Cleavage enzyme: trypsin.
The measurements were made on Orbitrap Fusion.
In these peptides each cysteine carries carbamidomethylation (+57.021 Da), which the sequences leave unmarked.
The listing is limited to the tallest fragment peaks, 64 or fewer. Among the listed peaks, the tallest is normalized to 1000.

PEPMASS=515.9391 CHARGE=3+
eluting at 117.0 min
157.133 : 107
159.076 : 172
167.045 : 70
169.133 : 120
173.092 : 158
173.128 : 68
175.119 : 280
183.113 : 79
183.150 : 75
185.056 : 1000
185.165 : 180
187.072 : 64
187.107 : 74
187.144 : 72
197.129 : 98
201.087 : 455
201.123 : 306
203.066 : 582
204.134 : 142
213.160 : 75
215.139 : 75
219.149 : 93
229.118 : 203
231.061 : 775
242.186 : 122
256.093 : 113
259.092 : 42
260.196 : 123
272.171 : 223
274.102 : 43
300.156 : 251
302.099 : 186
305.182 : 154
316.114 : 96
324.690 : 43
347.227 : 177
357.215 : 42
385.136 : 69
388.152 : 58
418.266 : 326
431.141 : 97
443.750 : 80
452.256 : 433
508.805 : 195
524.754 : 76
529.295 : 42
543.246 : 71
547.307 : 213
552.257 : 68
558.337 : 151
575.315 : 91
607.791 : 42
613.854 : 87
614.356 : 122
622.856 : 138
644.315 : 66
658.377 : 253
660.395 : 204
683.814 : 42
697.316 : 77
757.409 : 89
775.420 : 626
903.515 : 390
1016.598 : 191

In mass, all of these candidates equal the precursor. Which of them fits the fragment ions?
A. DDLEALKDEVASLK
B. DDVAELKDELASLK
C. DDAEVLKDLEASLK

C - DDAEVLKDLEASLK.

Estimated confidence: confident, 99%
Ion assignments:
260.196,y2 +LK
347.227,y3 +S
418.266,y4 +A
547.307,y5 +E
660.395,y6 +L
775.420,y7 +D
903.515,y8 +K
452.256,y8^2
1016.598,y9 +L
508.805,y9^2
558.337,y10^2 +V
622.856,y11^2 +E
658.377,y12^2 +A
231.061,b2 +DD
302.099,b3 +A
431.141,b4 +E
242.186,y2-H2O
201.123,y4-NH3^2
529.295,y5-H2O
757.409,y7-H2O
443.750,y8-NH3^2
613.854,y11-H2O^2
203.066,a2
274.102,a3
159.076,AS internal
173.092,AE-CO internal
185.165,VL-CO internal
187.072,DA internal
201.087,AE internal
213.160,VL internal
229.118,EV internal
300.156,AEV internal
316.114,DAE internal
357.215,LKD internal
614.356,y11-H2O^2 isotope